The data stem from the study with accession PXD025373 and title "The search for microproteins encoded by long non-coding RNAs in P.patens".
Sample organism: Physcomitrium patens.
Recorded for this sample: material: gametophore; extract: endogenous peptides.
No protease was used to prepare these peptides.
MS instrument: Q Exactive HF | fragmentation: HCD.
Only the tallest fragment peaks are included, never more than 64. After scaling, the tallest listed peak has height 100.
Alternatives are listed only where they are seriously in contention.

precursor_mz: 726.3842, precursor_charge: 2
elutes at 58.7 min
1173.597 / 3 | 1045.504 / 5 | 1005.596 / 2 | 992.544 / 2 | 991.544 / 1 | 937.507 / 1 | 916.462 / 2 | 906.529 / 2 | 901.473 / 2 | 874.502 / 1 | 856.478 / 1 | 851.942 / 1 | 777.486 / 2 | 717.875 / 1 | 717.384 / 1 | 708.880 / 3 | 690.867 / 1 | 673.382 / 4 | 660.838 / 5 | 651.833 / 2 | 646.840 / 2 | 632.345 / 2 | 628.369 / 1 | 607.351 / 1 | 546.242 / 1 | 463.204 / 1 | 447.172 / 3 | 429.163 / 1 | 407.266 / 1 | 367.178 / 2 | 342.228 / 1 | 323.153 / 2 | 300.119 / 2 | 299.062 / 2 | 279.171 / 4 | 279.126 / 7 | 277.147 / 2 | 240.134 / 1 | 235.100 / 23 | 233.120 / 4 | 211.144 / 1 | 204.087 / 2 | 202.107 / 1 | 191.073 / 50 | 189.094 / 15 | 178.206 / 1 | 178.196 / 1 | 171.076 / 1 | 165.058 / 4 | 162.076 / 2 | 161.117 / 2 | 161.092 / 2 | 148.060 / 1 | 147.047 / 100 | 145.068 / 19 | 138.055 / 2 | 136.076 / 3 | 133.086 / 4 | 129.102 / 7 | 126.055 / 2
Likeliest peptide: STEEVEKLEKFL (good, 90%)
Modified residues: none | Formula: C65H106N14O23 | Calculated mass: 1450.7555 Da | Bonds covered: 8 of 11 | Taxon: Physcomitrium patens | Stretches of unproven order: S1-T2, K7-L8
Peaks accounted for: 1045.50 b9, 660.84 b11++, 279.17 y2, 1173.60 b10, 447.17 b4, 632.35 y10++, 916.46 b8, 651.83 b11-H2O++, 300.12 b3-H2O, 906.53 y7, 1005.60 y8, 777.49 y6, 161.09 a2, 717.38 precursor-H2O++, 546.24 b5, 407.27 y3, 717.88 precursor-NH3++, 171.08 b2-H2O, 429.16 b4-H2O